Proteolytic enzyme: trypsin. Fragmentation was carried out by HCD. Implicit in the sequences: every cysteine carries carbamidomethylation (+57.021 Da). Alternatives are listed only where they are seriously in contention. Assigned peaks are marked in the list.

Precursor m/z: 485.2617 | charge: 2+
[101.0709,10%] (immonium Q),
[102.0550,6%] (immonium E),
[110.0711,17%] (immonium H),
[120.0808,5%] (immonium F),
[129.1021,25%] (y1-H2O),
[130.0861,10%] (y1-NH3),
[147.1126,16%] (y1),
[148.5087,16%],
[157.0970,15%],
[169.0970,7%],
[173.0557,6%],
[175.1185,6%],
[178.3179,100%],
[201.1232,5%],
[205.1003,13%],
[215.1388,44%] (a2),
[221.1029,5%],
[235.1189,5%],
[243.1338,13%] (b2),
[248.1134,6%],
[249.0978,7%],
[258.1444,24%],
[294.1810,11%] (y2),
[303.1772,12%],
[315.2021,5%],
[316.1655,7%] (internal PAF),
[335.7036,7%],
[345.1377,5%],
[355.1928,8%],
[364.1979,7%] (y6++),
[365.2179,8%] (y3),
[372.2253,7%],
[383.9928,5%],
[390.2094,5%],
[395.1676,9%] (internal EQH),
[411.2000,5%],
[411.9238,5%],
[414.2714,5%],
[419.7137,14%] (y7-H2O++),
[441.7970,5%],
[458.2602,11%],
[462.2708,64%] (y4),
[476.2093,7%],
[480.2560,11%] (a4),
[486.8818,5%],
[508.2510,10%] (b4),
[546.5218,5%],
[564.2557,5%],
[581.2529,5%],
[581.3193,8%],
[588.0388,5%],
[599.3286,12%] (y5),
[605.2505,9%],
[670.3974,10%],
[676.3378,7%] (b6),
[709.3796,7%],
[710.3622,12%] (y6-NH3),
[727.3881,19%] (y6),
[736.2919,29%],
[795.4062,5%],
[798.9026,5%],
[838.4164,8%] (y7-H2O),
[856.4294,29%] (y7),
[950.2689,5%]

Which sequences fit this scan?
  LEQHPAFK - secure

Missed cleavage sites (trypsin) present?
No site was missed.

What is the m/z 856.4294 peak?
At m/z 856.4294: y7, corresponding to the last 7 residues (EQHPAFK), charge 1+.